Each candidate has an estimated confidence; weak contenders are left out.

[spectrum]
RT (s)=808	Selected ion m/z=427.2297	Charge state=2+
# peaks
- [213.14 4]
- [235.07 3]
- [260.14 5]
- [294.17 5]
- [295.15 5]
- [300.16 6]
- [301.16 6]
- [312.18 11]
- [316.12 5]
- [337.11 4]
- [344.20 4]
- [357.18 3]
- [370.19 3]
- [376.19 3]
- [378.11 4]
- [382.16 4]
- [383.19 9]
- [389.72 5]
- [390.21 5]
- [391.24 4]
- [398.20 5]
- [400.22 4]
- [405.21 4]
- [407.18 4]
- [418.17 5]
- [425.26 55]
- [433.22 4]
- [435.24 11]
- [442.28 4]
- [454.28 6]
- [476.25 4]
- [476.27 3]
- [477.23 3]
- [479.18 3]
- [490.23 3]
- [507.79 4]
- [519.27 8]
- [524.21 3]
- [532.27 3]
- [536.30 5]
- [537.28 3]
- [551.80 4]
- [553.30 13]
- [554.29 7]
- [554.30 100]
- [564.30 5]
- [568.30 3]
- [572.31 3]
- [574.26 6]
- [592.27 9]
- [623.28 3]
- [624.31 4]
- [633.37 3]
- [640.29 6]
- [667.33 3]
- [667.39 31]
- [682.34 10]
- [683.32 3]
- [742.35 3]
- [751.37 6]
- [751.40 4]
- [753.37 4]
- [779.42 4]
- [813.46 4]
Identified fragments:
312.18	y2 +HR
425.26	y3 +L
554.30	y4 +E
667.39	y5 +I
300.16	b3 +GEI
294.17	y2-H2O
295.15	y2-NH3
536.30	y4-H2O
537.28	y4-NH3
779.42	y6-NH3
389.72	y6-H2O++
Possible identities: {"GEIELHR": "90%"}
Molecular formula: C36H60N12O12; Calculated monoisotopic mass: 852.4454 Da; Precursor mass error: -0.6 ppm; Intensity explained: 48%; Bonds covered: 4 of 6; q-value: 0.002; Neutral mass: 852.445 Da; Residues whose order the peaks leave open: G1-E2, H6-R7

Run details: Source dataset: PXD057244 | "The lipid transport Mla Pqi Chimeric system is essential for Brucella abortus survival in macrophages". The origin of the sample is Brucella abortus. Enzyme: trypsin. Measured on timsTOF Pro.